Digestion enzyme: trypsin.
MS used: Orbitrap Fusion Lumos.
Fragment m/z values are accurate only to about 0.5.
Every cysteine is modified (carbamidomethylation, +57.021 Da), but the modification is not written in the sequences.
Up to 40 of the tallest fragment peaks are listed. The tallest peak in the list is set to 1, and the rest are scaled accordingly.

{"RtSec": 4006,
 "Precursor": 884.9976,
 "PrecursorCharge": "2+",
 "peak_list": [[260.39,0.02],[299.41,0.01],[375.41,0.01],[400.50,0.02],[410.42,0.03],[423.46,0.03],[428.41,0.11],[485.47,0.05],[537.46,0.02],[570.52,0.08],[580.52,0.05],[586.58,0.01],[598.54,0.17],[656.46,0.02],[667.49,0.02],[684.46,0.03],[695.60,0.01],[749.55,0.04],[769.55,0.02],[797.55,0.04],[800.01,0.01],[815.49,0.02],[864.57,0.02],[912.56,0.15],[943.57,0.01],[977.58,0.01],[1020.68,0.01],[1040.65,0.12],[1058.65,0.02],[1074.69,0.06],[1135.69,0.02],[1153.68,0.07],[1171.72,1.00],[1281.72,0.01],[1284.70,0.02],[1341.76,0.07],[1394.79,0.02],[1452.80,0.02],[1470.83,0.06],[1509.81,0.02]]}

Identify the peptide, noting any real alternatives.
GLKEGIPPLDNFLDKL
Probability correct: 0.99

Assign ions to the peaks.
260.39 (y2); 375.41 (y3); 410.42 (b4-H2O); 428.41 (b4); 485.47 (b5); 570.52 (a6); 580.52 (b6-H2O); 598.54 (b6); 749.55 (y6); 864.57 (y7); 1020.68 (b10); 1074.69 (y9); 1153.68 (y10-H2O); 1171.72 (y10); 1284.70 (y11); 1341.76 (y12); 1470.83 (y13); 1509.81 (b14)

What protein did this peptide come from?
Elongation factor 2-like (LOC110085931, A0A6J0UNB6), residues 844 to 859.

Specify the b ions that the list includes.
b4, b5, b6, b10 and b14.